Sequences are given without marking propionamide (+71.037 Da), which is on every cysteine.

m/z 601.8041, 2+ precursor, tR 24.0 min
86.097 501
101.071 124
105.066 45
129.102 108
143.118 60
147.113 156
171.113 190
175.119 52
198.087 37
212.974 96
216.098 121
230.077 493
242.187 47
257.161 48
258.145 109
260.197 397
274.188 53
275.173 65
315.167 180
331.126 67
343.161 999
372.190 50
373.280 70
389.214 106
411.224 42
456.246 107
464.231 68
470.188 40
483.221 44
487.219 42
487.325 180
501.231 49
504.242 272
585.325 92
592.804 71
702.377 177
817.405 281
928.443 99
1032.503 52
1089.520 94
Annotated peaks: [(147.11, "y1+ +K"), (275.17, "y2+ +Q"), (389.21, "y3+ +N"), (504.24, "y4+ +D"), (702.38, "y6+ +VV"), (817.41, "y7+ +D"), (1032.50, "y9+ +SQ"), (1089.52, "y10+ +G"), (171.11, "b2+ +LG"), (258.15, "b3+ +S"), (501.23, "b5+ +QD"), (928.44, "b9+"), (129.10, "y1-H2O+"), (257.16, "y2-H2O+"), (372.19, "y3-NH3+"), (487.22, "y4-NH3+"), (464.23, "y8-H2O++"), (483.22, "b5-H2O+"), (143.12, "a2+"), (592.80, "precursor-H2O++"), (198.09, "internal-SQ-H2O"), (216.10, "internal-SQ"), (230.08, "internal-DN"), (331.13, "internal-SQD"), (343.16, "internal-QDV"), (86.10, "imm L/I"), (101.07, "imm Q")]
Sequence: LGSQDVVDNQK
Confidence: very high
Modified residues: none; Explained intensity: 76%; Cleavages seen: 9 of 10; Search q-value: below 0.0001; Observed mass: 1201.594 Da; Stretches of unproven order: none

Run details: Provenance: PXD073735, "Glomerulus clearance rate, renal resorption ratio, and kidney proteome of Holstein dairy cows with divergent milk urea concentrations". The sample originates from Bos taurus. The sample: strain: German Holstein; material: kidney cortex and medulla; medium: total mixed ration, 15% crude protein. Cleaved with trypsin. Source instrument: Q Exactive HF.